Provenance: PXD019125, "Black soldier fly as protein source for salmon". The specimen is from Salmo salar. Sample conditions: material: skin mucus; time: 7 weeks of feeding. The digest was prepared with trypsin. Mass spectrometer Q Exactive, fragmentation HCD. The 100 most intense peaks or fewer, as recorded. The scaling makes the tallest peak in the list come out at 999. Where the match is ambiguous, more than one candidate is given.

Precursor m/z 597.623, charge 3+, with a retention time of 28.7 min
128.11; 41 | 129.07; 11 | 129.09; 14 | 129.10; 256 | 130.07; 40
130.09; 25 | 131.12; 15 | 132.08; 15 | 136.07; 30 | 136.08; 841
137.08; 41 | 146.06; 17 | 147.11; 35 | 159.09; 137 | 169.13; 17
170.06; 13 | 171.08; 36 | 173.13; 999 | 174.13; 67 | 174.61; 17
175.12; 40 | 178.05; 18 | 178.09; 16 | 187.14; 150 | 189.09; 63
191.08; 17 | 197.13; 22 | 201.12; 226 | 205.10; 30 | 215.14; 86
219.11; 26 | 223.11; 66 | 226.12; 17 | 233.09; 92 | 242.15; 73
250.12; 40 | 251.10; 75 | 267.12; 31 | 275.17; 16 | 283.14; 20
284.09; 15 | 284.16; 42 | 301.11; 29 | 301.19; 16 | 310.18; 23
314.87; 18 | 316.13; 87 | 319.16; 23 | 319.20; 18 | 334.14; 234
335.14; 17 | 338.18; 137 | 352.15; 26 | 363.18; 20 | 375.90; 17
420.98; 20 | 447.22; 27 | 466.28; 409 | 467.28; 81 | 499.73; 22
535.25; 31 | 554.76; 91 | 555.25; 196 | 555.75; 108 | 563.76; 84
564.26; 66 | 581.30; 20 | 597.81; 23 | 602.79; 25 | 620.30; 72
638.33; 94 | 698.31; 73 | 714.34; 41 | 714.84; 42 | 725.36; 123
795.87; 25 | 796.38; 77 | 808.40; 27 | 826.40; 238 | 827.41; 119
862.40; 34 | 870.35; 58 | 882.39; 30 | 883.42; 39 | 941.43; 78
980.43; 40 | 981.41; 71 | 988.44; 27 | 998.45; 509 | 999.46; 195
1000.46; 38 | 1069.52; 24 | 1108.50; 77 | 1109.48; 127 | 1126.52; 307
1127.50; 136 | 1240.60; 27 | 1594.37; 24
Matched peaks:
147.11	y1
466.28	y3
581.30	y4
638.33	y5
725.36	y6
363.18	y6^2+
826.40	y7
941.43	y8
998.45	y9
499.73	y9^2+
1126.52	y10
563.76	y10^2+
620.30	y11^2+
714.34	y13^2+
795.87	y14^2+
201.12	b2
129.10	y1-H2O
130.09	y1-NH3
808.40	y7-H2O
980.43	y9-H2O
1108.50	y10-H2O
1109.48	y10-NH3
554.76	y10-H2O^2+
555.25	y10-NH3^2+
173.13	a2
171.08	internal-ST-H2O
187.14	internal-TI-CO
189.09	internal-ST
197.13	internal-TI-H2O
215.14	internal-TI
223.11	internal-YS-CO
233.09	internal-YS-H2O
242.15	internal-IQ
251.10	internal-YS
301.11	internal-QGD
334.14	internal-YST-H2O
352.15	internal-YST
136.08	imm(Y)
137.08	imm(Y) isotope
174.13	a2 isotope
335.14	internal-YST-H2O isotope
467.28	y3 isotope
555.75	y10-NH3^2+ isotope
564.26	y10^2+ isotope
714.84	y13^2+ isotope
827.41	y7 isotope
999.46	y9 isotope
1000.46	y9 2nd isotope
Peptide candidates:
1. SLYSTIQGDTSGDYRK	confident
Chemical formula: C76H119N21O29 | Matched intensity: 79% | Bond coverage: 12 of 15 | Protein match: Annexin (ANXA5, B5XAE0) | Position in protein: 291-306 | Protein's organism: Salmo salar | Precursor neutral mass: 1789.847 Da